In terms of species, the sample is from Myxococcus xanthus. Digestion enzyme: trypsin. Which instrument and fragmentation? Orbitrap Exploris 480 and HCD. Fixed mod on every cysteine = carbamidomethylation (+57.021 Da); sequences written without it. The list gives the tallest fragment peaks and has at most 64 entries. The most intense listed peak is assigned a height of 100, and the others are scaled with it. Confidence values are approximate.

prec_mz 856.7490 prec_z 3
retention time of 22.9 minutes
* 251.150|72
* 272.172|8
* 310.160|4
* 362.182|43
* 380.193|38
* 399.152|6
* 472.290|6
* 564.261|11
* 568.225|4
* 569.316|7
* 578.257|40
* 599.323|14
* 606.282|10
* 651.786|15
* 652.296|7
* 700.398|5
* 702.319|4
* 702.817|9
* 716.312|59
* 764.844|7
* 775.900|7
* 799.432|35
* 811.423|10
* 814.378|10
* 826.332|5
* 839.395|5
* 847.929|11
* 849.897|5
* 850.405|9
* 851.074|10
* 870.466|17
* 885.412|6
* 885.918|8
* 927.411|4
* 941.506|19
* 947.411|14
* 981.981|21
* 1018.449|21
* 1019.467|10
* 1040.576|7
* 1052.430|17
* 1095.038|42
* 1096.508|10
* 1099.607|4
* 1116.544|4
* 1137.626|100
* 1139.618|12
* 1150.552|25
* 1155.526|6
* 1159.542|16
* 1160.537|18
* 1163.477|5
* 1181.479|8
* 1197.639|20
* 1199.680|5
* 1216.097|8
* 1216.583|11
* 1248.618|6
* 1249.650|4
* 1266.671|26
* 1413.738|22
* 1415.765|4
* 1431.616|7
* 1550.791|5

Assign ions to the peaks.
272.172: y2, 472.290: y4, 799.432: y7, 870.466: y8, 941.506: y9, 1040.576: y10, 1137.626: y11, 569.316: y11++, 1266.671: y12, 1413.738: y13, 1550.791: y14, 775.900: y14++, 811.423: y15++, 981.981: y18++, 1095.038: y20++, 1159.542: y21++, 1216.097: y22++, 251.150: b2, 380.193: b3, 606.282: b5, 947.411: b8, 1018.449: b9, 578.257: b10++, 651.786: b11++, 1431.616: b12, 716.312: b12++, 764.844: b13++, 814.378: b14++, 849.897: b15++, 885.412: b16++, 1249.650: y12-NH3, 1150.552: y21-H2O++, 362.182: b3-H2O, 851.074: precursor-NH3+++, 568.225: int(PEPED), 850.405: b15++ M+1, 885.918: b16++ M+1

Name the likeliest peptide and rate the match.
HLEPEPEDAHFEPVAAPTESLPR - confident, 99%

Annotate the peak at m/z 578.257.
m/z 578.257 = b10++; the first 10 residues (HLEPEPEDAH), charge 2+.

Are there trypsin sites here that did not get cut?
No, none.